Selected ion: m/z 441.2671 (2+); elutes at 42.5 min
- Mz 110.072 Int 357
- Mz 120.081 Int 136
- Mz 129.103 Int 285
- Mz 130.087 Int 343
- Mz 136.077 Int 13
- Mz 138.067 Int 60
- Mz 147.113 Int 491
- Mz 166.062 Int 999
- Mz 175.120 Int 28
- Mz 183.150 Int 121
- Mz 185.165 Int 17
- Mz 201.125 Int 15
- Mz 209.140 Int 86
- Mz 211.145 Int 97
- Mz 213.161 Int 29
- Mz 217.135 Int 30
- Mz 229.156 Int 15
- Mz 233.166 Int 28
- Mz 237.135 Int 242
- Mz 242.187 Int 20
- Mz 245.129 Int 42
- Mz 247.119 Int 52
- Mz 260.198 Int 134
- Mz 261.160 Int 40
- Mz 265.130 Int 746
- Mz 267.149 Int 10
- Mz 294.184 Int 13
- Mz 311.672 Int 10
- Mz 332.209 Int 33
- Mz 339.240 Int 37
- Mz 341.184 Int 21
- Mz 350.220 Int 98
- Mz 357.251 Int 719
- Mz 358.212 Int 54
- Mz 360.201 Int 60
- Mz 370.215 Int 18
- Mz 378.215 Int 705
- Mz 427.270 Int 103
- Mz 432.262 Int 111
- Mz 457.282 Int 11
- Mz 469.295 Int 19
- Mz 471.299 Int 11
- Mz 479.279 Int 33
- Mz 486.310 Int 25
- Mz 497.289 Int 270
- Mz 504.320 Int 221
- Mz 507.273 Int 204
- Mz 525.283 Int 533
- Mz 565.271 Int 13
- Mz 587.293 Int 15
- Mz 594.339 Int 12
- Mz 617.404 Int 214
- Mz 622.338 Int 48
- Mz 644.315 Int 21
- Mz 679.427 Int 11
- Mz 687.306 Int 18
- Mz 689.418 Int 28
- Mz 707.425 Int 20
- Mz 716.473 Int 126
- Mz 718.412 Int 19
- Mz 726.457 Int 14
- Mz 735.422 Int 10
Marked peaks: 147.113 [y1 +K]; 260.198 [y2 +L]; 357.251 [y3 +P]; 504.320 [y4 +F]; 617.404 [y5 +L]; 716.473 [y6 +V]; 166.062 [b1 +(fo)-H]; 265.130 [b2 +V]; 378.215 [b3 +L]; 525.283 [b4 +F]; 622.338 [b5 +P]; 311.672 [b5 2+]; 735.422 [b6 +L]; 129.103 [y1-H2O]; 130.087 [y1-NH3]; 242.187 [y2-H2O]; 339.240 [y3-H2O]; 486.310 [y4-H2O]; 247.119 [b2-H2O]; 360.201 [b3-H2O]; 507.273 [b4-H2O]; 138.067 [a1]; 237.135 [a2]; 350.220 [a3]; 497.289 [a4]; 594.339 [a5]; 707.425 [a6]; 432.262 [precursor-H2O 2+]; 183.150 [PL-CO internal]; 185.165 [VL-CO internal]; 211.145 [PL internal]; 213.161 [VL internal]; 217.135 [FP-CO internal]; 233.166 [LF-CO internal]; 245.129 [FP internal]; 261.160 [LF internal]; 358.212 [LFP internal]; 457.282 [VLFP internal]; 471.299 [LFPL internal]; 110.072 [Imm-H]; 120.081 [Imm-F]
Proposed sequence: (fo)-HVLFPLK, probability 0.90
PTMs: formylation on the N-terminus; Chemical formula: C44H68N10O9; Intensity explained: 93%; Bond coverage: 6 of 6; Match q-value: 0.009; Observed mass: 880.520 Da; Residues whose order the peaks leave open: none

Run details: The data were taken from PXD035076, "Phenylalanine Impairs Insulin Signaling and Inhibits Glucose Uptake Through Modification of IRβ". Taxon: Homo sapiens. Digestion protease: trypsin. Spectra were acquired by HCD fragmentation; the instrument was Orbitrap Fusion Lumos.